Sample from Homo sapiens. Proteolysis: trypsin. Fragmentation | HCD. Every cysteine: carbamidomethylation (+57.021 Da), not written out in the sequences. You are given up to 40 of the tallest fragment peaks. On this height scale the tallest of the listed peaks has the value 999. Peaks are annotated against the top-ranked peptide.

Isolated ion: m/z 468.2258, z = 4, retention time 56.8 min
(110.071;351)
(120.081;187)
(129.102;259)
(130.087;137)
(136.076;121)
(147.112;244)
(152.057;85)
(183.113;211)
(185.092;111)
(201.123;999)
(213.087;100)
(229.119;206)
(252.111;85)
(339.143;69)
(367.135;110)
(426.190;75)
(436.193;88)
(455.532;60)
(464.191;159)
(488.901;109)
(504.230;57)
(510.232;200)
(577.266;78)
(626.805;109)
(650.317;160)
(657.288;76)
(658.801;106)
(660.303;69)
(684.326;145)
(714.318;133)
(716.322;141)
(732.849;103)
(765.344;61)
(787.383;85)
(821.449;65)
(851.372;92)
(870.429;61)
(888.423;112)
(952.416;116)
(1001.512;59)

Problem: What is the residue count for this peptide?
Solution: 17 residues.

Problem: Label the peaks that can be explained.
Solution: 147.112 -> y1 | 510.232 -> y4 | 657.288 -> y5 | 714.318 -> y6 | 851.372 -> y7 | 426.190 -> y7++ | 952.416 -> y8 | 658.801 -> y12++ | 716.322 -> y13++ | 229.119 -> b2 | 129.102 -> y1-H2O | 130.087 -> y1-NH3 | 888.423 -> y8-CH4SO | 626.805 -> y12-CH4SO++ | 684.326 -> y13-CH4SO++ | 650.317 -> b7-H2O | 787.383 -> b8-H2O | 1001.512 -> b10-H2O | 201.123 -> a2 | 185.092 -> internal PD-CO | 213.087 -> internal PD | 252.111 -> internal GGH | 367.135 -> internal DGGH | 464.191 -> internal PDGGH | 110.071 -> H immonium | 120.081 -> F immonium

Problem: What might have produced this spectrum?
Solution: LDLPDGGHLTHGFM[Oxidation]TDK
Confidence: 99%
Close rivals: none

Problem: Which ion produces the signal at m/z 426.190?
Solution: Identity of m/z 426.190: y7++ - the last 7 residues (HGFMTDK), charge 2+.

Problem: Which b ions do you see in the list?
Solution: b2.

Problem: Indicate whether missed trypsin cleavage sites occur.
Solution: Count: 0.